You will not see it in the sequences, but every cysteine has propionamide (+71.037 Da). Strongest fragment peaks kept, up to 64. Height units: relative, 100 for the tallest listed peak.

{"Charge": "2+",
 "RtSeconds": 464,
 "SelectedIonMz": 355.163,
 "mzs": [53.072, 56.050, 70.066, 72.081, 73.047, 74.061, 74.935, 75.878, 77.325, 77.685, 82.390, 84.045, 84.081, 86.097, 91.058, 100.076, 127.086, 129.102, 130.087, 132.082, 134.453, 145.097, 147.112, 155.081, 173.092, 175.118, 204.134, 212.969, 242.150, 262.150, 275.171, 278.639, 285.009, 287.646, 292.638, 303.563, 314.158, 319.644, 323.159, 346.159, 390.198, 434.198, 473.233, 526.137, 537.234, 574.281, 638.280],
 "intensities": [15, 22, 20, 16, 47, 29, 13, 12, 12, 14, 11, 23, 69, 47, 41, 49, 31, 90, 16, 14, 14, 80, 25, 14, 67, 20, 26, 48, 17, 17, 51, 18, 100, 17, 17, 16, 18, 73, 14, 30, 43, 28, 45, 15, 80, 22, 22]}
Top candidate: ATM[Oxidation]DAGK
ID confidence: firm, 99%
Modified residues: oxidation on M3
Elemental formula: C27H48N8O12S
Matched intensity: 52%
Organism: Bos taurus
Neutral mass: 708.311 Da
Residues whose order the peaks leave open: none
Peak labels:
74.061 imm(T)
84.081 imm(K-NH3)
129.102 y(1)-H2O
130.087 y(1)-NH3
145.097 a(2)
147.112 y(1)
155.081 b(2)-H2O
173.092 b(2)
204.134 y(2)
275.171 y(3)
287.646 y(6)-CH4SO(2+)
319.644 y(6)(2+)
346.159 prec-H2O(2+)
390.198 y(4)
473.233 y(5)-CH4SO
537.234 y(5)
574.281 y(6)-CH4SO
638.280 y(6)

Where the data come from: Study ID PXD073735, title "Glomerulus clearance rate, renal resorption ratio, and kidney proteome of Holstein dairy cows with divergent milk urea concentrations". The sample is from Bos taurus. The sample: strain: German Holstein; material: kidney cortex and medulla; medium: total mixed ration, 15% crude protein. The digestion used trypsin. Data acquired on Q Exactive HF.